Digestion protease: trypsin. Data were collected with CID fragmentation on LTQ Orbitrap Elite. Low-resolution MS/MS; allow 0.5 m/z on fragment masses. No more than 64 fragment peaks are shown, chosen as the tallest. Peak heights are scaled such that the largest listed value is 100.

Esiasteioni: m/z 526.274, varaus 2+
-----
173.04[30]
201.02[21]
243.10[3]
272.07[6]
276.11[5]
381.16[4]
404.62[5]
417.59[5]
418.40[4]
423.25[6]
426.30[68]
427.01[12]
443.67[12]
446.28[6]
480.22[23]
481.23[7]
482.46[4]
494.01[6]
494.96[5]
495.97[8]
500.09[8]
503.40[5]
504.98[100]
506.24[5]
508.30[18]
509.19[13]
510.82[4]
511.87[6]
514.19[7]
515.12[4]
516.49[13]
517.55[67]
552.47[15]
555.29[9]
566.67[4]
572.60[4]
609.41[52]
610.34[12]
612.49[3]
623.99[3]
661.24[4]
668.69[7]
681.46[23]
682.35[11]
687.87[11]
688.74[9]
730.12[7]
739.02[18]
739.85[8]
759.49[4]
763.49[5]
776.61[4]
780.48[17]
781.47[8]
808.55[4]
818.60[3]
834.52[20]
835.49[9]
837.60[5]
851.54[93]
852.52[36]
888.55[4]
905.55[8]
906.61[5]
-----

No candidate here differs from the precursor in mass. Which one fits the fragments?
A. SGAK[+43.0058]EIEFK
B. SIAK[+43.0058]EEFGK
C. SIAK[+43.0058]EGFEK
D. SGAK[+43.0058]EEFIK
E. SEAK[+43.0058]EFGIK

It's C: SIAK[+43.0058]EGFEK. Per candidate, the matched b and y ions number 5 for A, 11 for B, 14 for C, 4 for D and 4 for E.

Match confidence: fairly confident
Assigned peaks: 173.04 = a2 | 201.02 = b2 | 276.11 = y2 | 423.25 = y3 | 426.30 = y7(2+) or b4-NH3 | 480.22 = y4 | 481.23 = y4+i | 517.55 = precursor-H2O(2+) | 555.29 = b5-NH3 | 609.41 = y5 | 610.34 = y5+i | 612.49 = b6-NH3 | 759.49 = b7-NH3 | 763.49 = y6-NH3 | 776.61 = b7 | 780.48 = y6 | 781.47 = y6+i | 834.52 = y7-NH3 | 835.49 = y7-NH3+i | 851.54 = y7 | 852.52 = y7+i | 888.55 = b8-NH3 | 905.55 = b8 | 906.61 = b8+i